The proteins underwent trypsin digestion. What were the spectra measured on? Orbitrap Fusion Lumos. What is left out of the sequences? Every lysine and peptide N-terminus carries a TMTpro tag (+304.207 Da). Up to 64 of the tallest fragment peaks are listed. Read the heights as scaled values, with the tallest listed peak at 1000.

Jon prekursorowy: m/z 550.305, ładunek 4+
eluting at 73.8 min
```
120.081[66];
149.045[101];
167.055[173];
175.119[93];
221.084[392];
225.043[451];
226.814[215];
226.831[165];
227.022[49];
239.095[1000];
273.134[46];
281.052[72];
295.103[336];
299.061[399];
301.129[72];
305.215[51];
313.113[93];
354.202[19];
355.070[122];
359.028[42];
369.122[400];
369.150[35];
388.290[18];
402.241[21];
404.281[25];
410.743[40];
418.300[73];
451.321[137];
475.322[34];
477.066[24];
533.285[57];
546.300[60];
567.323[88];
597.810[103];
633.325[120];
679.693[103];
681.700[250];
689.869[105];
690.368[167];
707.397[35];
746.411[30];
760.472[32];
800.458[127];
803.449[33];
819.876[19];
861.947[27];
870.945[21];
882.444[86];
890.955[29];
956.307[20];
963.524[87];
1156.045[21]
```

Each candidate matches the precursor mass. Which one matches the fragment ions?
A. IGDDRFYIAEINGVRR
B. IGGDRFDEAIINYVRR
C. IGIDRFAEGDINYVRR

Candidate B. b and y ion matches: 4 for A, 14 for B and 9 for C.

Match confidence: secure, 99%
Peak assignments: 175.119 y1; 707.397 y5; 354.202 y5^2; 410.743 y6^2; 567.323 y9^2; 890.955 y15^2; 418.300 b1; 475.322 b2; 402.241 b5^2; 533.285 b7^2; 597.810 b8^2; 633.325 b9^2; 689.869 b10^2; 746.411 b11^2; 690.368 y5-NH3; 803.449 y6-NH3; 882.444 y15-NH3^2; 120.081 imm. F; 305.215 whole tag